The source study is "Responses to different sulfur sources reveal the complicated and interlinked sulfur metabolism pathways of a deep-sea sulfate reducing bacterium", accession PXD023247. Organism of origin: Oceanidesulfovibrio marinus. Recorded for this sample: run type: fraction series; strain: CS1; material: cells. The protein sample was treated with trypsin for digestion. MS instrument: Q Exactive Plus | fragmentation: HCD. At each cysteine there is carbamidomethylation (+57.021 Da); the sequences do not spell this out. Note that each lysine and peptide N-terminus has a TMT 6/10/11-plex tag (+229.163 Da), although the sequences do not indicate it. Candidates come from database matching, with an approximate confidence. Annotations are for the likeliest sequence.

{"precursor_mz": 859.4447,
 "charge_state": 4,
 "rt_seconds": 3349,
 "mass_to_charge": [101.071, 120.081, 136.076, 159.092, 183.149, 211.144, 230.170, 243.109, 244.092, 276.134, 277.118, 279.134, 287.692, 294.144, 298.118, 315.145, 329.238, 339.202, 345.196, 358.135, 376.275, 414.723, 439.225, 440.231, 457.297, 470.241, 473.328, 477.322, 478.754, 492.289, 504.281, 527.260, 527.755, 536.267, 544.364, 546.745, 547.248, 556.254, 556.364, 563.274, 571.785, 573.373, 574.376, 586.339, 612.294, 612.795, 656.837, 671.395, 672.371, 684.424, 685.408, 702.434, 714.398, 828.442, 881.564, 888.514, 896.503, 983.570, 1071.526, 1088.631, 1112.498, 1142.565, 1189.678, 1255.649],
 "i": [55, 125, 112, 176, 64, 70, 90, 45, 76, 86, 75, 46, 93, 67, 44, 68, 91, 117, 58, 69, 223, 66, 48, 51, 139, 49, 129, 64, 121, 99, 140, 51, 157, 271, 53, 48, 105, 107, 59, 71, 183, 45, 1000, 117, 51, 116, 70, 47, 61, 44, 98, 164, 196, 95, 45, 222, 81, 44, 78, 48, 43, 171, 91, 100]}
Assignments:
  376.28 y1 +K
  477.32 y2 +T
  574.38 y3 +P
  287.69 y3(2+)
  702.43 y4 +Q
  888.51 y5 +W
  1088.63 y7 +SL
  1189.68 y8 +T
  329.24 b1 +V
  457.30 b2 +Q
  586.34 b3 +E
  714.40 b4 +Q
  828.44 b5 +N
  1071.53 b7 +QD
  1142.57 b8 +A
  1255.65 b9 +L
  556.36 y3-H2O
  684.42 y4-H2O
  685.41 y4-NH3
  671.40 y10-H2O(2+)
  243.11 int. QN
  244.09 int. QD
  315.15 int. WQ
  358.14 int. NQD
  101.07 Imm-Q
  120.08 Imm-F
  159.09 Imm-W
  230.17 cleaved tag
Possible sequences:
1. VQEQNQDALGASDEDVFAVTSLWQPTK 0.99
Chemical formula: C145[13C]8H238N36[15N]2O51 | Cleavages seen: 15 of 26 | Protein's organism: Oceanidesulfovibrio marinus | Precursor neutral mass: 3433.750 Da